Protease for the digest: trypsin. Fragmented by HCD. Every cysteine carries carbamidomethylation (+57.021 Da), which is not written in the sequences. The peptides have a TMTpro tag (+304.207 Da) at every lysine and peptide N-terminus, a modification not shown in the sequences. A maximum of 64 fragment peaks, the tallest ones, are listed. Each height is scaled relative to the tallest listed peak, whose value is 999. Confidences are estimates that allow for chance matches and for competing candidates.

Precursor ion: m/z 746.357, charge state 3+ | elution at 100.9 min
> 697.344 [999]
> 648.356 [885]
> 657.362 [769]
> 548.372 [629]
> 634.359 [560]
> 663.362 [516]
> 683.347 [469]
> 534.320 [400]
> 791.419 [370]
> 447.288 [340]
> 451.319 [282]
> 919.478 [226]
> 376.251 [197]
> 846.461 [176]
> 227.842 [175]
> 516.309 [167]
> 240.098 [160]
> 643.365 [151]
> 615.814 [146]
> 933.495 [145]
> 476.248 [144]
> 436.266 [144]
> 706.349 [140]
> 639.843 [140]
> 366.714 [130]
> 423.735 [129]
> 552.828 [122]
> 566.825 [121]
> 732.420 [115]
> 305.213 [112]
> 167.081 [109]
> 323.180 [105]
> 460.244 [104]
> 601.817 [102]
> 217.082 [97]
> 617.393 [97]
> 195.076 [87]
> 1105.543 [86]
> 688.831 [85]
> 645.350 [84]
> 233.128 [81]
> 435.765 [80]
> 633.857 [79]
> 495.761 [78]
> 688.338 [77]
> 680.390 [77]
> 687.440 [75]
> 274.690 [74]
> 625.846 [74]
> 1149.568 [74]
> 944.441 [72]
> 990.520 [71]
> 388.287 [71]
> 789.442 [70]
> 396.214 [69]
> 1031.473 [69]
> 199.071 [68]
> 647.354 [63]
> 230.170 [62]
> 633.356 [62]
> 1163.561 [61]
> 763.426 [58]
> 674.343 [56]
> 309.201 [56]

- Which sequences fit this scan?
  AASEQQADTSGGDS[Phospho]PK (high, 99%)

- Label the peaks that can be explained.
  y1 at 451.319; y2 at 548.372; y2++ at 274.690; y6 at 944.441; y7 at 1031.473; b1 at 376.251; b2 at 447.288; b3 at 534.320; b4 at 663.362; b5 at 791.419; b6 at 919.478; b7 at 990.520; b8 at 1105.543; y3-H3PO4 at 617.393; y3-H3PO4++ at 309.201; y4-H3PO4 at 732.420; y4-H3PO4++ at 366.714; y5-H3PO4 at 789.442; y6-H3PO4 at 846.461; y6-H3PO4++ at 423.735; y7-H3PO4 at 933.495; y9-H3PO4 at 1149.568; b3-H2O at 516.309; b4-H2O at 645.350; a5 at 763.426; whole tag at 305.213

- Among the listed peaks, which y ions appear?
  y1, y2, y6 and y7.

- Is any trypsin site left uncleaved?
  None present.